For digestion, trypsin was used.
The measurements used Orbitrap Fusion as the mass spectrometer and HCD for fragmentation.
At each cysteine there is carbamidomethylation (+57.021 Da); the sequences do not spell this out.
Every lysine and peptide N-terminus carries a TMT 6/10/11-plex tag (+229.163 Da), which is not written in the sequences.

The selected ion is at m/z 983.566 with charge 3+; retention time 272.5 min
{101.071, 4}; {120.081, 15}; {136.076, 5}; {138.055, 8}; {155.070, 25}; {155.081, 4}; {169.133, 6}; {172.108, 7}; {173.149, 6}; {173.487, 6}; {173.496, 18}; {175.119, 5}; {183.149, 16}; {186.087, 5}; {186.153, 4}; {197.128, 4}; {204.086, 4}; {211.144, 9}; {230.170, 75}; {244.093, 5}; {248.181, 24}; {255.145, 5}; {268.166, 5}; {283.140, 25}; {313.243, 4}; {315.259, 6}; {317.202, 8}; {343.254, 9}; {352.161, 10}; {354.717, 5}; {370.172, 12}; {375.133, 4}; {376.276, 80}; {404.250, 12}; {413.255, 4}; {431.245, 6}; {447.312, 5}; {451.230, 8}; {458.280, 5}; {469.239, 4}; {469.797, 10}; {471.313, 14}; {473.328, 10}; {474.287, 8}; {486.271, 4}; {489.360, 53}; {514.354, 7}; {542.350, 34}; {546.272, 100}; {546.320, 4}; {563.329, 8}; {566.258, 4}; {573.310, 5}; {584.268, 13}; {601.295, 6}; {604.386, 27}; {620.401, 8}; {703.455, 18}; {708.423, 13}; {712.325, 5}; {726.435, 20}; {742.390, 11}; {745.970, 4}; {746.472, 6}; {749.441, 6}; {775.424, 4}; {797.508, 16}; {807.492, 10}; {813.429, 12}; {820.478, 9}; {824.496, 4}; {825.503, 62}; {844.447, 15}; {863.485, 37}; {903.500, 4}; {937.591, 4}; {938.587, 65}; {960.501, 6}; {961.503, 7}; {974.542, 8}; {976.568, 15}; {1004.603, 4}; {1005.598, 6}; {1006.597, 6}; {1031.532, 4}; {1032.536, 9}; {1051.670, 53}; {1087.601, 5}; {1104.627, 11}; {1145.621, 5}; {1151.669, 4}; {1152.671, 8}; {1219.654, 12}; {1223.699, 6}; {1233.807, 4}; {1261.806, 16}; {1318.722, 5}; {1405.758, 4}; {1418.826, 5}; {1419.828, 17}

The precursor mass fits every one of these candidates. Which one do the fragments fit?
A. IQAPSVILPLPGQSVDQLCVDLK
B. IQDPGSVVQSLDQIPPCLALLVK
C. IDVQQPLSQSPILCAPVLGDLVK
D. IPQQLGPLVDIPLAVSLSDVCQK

Answer A: IQAPSVILPLPGQSVDQLCVDLK.

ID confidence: very high, 99%
Marked peaks: 101.071 immonium Q, 155.081 PG internal, 183.149 LP-28 internal, 186.087 GQ internal, 211.144 LP internal, 230.170 whole tag, 244.093 DQ internal, 268.166 LPG internal, 283.140 PGQ internal, 315.259 a1, 343.254 b1, 370.172 PGQS internal, 375.133 CVD internal, 376.276 y1, 469.239 PGQSV internal, 471.313 b2, 489.360 y2, 514.354 a3, 542.350 b3, 584.268 PGQSVD internal, 604.386 y3, 703.455 y4, 708.423 b5-18, 726.435 b5, 797.508 a6, 807.492 b6-18, 825.503 b6, 844.447 y13^2+, 863.485 y5, 938.587 b7, 976.568 y6, 1051.670 b8, 1087.601 y7-17, 1104.627 y7, 1219.654 y8, 1233.807 a10, 1261.806 b10, 1318.722 y9, 1405.758 y10
Likely also present: SNDPVAFALAEMLK [z=2] - 431.245 b2, 546.272 b3, 620.401 y3, 742.390 b5, 749.441 y4, 813.429 b6, 820.478 y5, 960.501 b7, 1004.603 y7, 1031.532 b8, 1151.669 y8, 1418.826 y11